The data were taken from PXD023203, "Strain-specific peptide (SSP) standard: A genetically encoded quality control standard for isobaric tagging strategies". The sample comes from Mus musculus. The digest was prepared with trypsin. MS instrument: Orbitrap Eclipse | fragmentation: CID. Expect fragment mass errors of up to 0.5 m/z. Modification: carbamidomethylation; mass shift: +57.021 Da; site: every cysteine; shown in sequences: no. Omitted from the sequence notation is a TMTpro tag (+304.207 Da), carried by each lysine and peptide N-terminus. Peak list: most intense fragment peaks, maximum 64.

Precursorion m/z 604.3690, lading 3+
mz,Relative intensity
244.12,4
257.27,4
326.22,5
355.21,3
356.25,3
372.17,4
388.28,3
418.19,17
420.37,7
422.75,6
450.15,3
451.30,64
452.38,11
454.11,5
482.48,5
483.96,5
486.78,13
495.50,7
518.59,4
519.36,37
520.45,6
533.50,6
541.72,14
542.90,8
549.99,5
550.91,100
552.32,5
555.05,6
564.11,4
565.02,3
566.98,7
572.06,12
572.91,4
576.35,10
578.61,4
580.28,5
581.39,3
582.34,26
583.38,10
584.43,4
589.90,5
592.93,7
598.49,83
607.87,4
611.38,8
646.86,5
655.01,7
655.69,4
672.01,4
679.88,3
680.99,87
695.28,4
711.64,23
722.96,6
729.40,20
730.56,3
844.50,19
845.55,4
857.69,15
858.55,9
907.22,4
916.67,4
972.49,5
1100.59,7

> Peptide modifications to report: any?
The answer is no.

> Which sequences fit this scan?
- LTPLDQQLFK 99%

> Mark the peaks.
418.19: b1
422.75: b5^2
451.30: y1
452.38: y1 isotope
486.78: b6^2
519.36: b2
520.45: b2 isotope
541.72: y6^2 or b7-H2O^2
550.91: b7^2
646.86: y8^2
680.99: b9^2
729.40: b4
730.56: b4 isotope
844.50: b5
845.55: b5 isotope
972.49: b6
1100.59: b7

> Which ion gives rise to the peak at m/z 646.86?
m/z 646.86 is y8^2: the last 8 residues (PLDQQLFK), charge 2+.

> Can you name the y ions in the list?
y1 and y8.